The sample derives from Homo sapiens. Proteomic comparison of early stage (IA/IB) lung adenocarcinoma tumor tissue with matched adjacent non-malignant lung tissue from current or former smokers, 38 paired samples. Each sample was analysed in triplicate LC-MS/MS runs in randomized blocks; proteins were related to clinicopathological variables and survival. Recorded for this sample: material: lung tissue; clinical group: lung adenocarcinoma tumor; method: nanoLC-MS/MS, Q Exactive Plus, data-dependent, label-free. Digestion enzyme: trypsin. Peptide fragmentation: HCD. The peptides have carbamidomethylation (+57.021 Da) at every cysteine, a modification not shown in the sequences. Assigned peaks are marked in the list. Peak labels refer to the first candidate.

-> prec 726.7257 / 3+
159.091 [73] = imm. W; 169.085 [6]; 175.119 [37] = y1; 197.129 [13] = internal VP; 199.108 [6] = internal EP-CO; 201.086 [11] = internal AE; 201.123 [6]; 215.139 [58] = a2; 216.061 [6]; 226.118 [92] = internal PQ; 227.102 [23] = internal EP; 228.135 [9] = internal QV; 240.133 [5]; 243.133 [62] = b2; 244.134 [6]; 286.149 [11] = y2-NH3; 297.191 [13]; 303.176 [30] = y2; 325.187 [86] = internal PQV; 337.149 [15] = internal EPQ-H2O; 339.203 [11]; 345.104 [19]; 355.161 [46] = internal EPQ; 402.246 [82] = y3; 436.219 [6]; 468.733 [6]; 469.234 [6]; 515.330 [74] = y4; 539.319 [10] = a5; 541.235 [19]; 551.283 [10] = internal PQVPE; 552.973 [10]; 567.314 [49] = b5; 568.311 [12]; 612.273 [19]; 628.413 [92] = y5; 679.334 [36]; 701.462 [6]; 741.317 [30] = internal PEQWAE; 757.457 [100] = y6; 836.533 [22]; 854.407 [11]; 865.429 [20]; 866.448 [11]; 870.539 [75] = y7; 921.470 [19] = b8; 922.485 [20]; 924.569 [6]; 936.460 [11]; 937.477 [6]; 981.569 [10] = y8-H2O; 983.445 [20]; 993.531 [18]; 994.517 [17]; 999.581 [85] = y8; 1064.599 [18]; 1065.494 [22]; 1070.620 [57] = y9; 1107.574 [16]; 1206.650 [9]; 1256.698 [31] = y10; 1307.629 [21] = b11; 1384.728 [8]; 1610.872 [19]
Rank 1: LEPQVPEQWAELELIVQR selected as M+1
Confidence in the match: fairly high, 90%
Modifications: none | Explained intensity: 75% | Bond coverage: 12 of 17 | Protein: Laminin subunit beta-2 (LAMB2, P55268) | Protein's organism: Homo sapiens | Observed mass: 2177.155 Da (M+1 peak)